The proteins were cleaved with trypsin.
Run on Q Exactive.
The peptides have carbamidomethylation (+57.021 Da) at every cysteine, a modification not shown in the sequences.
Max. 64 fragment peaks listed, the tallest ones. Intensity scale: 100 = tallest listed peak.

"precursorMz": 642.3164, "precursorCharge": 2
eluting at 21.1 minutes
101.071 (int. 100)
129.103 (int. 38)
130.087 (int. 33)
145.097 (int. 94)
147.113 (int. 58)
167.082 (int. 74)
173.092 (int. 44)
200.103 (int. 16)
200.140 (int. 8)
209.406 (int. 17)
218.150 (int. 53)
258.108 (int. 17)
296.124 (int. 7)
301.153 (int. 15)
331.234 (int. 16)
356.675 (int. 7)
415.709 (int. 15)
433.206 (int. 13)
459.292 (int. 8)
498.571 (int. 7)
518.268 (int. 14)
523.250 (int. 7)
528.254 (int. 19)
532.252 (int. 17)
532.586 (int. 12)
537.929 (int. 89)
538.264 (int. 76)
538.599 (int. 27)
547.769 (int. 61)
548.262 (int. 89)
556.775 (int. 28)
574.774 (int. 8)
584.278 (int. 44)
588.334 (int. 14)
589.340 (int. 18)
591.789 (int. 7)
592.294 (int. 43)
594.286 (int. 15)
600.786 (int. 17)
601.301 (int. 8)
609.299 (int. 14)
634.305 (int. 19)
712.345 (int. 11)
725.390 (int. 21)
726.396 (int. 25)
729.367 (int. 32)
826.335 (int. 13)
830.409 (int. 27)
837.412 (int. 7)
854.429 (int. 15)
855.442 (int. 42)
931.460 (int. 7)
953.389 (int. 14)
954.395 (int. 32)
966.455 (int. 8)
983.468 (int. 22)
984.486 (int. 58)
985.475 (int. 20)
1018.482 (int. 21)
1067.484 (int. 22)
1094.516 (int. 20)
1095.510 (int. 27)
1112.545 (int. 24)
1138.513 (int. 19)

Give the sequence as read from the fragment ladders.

The precursor ion at m/z 642.3164 carries charge 2+, so its neutral mass is 1282.618 Da.

y series, reading in from the C-terminus, initial value water plus a proton (19.018):
y1 147.113: +128.095 = K
y2 218.150: +71.037 = A
y3 331.234: +113.084 = L/I
y4 459.292: +128.058 = Q
y5 588.334: +129.042 = E
y6 725.390: +137.056 = H
y7 854.429: +129.039 = E
y8 983.468: +129.039 = E
Subtract the last y ion from the whole peptide (MH+): 300.16 = an unresolved gap

b series, N-terminal end first, starting from the mass of a proton (1.007):
b2 173.092: +172.085 = perhaps A + T (order unknown)
b3 301.153: +128.061 = Q
b? 953.389: +652.236 = an unresolved gap
Step from the last b ion to MH+ less water: 312.23 = an unresolved gap

What the steps support is <172.085>QEEHEQLAK; they leave the rest open. L stands for leucine or isoleucine, which have the same mass.

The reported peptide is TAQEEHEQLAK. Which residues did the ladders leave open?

- TA: calculated 172.085, observed 172.085
The peptide's calculated mass is 1282.615 Da.

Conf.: 0.99
Annotated peaks: immonium Q (101.07), y1-H2O (129.10), y1-NH3 (130.09), a2 (145.10), y1 (147.11), b2 (173.09), y2-H2O (200.14), y2 (218.15), b3 (301.15), y3 (331.23), y4 (459.29), y9-NH3++ (547.77), y5 (588.33), y10++ (591.79), y6 (725.39), y7-NH3 (837.41), y7 (854.43), b8 (953.39), y8-NH3 (966.46), y8 (983.47), y9-NH3 (1094.52), y9-NH3 isotope (1095.51)